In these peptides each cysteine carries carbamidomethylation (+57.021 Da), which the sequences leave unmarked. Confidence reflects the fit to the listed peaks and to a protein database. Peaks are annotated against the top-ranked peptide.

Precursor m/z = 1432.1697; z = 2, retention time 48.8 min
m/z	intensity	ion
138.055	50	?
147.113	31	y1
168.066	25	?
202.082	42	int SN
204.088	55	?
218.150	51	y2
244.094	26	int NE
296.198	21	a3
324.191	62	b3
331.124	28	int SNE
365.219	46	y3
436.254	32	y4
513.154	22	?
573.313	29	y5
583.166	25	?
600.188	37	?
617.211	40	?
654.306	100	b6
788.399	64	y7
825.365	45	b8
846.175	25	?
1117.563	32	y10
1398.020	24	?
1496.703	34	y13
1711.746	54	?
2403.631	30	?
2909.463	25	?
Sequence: (pyro)-QLVSNENGDLVSQYTDSLESQHAFAK
ID confidence: fairly confident
Other possibilities: nothing close
Molecular formula: C123H187N33O46; Error: -2.1 ppm; Bonds covered: 11 of 25; Source protein: Fibrinogen beta chain (LOC106578170, A0A1S3NAJ7); Position in protein: 155-180; Order not shown by the fragments: Q1-V3, S4-E6, N7-G8, D9-Q13, Y14-D16, S17-E19, S20-Q21

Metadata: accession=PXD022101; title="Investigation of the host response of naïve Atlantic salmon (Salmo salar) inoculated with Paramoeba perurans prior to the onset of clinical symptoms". Organism: Salmo salar. The protease here was trypsin. Fragmentation by HCD; spectra measured on Q Exactive.